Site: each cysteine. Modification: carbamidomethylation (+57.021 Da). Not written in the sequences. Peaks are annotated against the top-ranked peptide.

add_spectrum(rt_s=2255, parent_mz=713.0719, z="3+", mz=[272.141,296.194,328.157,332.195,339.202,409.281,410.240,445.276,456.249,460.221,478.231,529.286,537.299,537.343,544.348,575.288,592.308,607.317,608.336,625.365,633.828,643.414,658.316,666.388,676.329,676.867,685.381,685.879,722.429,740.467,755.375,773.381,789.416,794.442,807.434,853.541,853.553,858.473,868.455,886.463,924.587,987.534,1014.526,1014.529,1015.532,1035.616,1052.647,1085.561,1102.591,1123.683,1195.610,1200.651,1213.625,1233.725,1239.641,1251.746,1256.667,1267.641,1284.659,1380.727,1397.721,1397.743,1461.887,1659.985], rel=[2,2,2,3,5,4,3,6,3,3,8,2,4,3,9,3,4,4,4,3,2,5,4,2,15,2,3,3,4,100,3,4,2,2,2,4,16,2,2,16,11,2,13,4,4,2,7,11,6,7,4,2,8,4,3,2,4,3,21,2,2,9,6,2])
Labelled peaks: y3 332.20 | y4 445.28 | y5 544.35 | y6 643.41 | y7 740.47 | y8 853.55 | y9 924.59 | y10 1052.65 | y11 1123.68 | y12 1251.75 | y14 1461.89 | y16 1659.99 | b4 478.23 | b5 575.29 | b6 676.33 | b7 773.38 | b8 886.46 | b9 1014.53 | b10 1085.56 | b11 1213.63 | b11^2 607.32 | b12 1284.66 | b13 1397.74 | y10-NH3 1035.62 | b4-H2O 460.22 | b6-H2O 658.32 | b7-H2O 755.38 | b8-H2O 868.46 | b11-H2O 1195.61 | b12-NH3 1267.64 | b12-H2O^2 633.83 | b13-NH3 1380.73 | b19-NH3^2 987.53 | a8 858.47 | a12 1256.67 | int. PIQ 339.20 | int. IPVV 409.28 | int. PIQA 410.24 | int. KEPT 456.25 | int. PVVLQ 537.34 | int. PTPIQA 608.34 | b9 M+1 1015.53
Top hit: GYKEPTPIQAQAIPVVLQGK (confidence 0.99)
Mods: none; Calculated monoisotopic mass: 2136.1943 Da; Mass error: -0.2 ppm; Protein match: DEAD-box ATP-dependent RNA helicase RhpA (CCNA_00878, A0A0H3C5T6); Species: Caulobacter vibrioides

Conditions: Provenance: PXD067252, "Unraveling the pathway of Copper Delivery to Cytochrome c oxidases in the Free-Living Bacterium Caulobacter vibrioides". In terms of species, the sample is from Caulobacter vibrioides NA1000. Recorded for this sample: strain: NA1000; material: whole cells. Proteolysis: trypsin. The spectra were recorded on timsTOF Pro.